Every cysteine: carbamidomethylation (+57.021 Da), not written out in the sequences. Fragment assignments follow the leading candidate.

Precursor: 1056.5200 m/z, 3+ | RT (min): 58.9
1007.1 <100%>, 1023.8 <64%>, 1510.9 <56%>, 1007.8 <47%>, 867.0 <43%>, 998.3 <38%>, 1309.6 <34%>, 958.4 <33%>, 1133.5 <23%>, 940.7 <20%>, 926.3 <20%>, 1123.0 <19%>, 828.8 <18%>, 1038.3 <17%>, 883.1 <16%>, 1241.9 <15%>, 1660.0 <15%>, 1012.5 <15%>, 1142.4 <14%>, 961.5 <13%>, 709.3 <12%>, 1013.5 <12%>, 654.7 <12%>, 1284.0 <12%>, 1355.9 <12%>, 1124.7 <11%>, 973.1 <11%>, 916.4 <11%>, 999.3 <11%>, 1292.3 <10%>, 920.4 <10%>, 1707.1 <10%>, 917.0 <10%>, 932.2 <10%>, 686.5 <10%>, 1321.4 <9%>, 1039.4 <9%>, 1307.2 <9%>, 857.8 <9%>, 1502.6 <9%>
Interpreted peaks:
  1124.7 y_20-H2O(2+) or y_11-H2O
  1133.5 y_20(2+)
  1142.4 y_11
  1241.9 y_22(2+)
  1292.3 y_23(2+)
  1510.9 b_28(2+)
Peptide: ATVVNVTSECPLDDVYNFSLNGADEPVIK picked at isotope +1 [35%]; else ATVVN(+0.98)VTSECPLDDVYNFSLNGADEPVIK [20%]
Neutral mass: 3166.538 Da (M+1 peak)

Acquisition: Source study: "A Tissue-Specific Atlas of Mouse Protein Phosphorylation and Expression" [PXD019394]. The sample was taken from Mus musculus. Digested with trypsin. Acquisition: CID on LTQ Orbitrap. The fragment scans are low resolution (about ±0.5 m/z).